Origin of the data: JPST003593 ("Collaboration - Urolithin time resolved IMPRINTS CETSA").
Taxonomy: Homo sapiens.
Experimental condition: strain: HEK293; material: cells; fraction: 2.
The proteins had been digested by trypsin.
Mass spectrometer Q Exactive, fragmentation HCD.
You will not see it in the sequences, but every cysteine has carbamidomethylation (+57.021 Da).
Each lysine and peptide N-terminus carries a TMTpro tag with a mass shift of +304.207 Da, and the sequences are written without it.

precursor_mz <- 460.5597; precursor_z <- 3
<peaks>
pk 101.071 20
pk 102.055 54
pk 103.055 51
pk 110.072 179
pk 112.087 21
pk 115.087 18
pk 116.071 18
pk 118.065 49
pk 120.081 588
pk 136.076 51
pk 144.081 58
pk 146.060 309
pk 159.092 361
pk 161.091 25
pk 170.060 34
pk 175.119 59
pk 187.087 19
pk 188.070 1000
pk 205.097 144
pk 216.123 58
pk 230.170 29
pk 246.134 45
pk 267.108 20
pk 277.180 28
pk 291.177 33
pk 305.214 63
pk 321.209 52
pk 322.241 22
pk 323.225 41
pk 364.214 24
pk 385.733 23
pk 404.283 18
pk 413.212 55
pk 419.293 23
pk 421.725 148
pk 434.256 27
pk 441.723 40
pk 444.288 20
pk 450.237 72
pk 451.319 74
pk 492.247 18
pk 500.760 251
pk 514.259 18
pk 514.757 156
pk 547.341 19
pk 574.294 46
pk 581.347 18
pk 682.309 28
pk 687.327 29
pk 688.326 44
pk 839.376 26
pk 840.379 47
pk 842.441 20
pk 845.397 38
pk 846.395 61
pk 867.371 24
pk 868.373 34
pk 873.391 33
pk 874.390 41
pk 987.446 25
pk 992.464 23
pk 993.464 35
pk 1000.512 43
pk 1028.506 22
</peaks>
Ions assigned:
102.055  imm(E)
110.072  imm(H)
112.087  imm(R-NH3)
120.081  imm(F)
159.092  imm(W)
187.087  y1-H2O
205.097  y1
291.177  b2-NH3 2+
305.214  cleaved tag
364.214  b3 2+
413.212  b4-NH3 2+
421.725  b4 2+
441.723  b5-NH3 2+
450.237  b5 2+
514.757  b6 2+
581.347  b2-NH3
842.441  b4
1000.512  a6
1028.506  b6
Best hit: RHEDGEFW, probability 98%
Modified residues: only the fixed ones
Chemical formula: C56[13C]7H87N15[15N]2O18
Bonds covered: 5 of 7
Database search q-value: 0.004
Protein match: Calpain-2 catalytic subunit (CAPN2, P17655)
Residues: 318-325
Organism: Homo sapiens
Measured neutral mass: 1378.657 Da
Peptide ends: one end was not made by the enzyme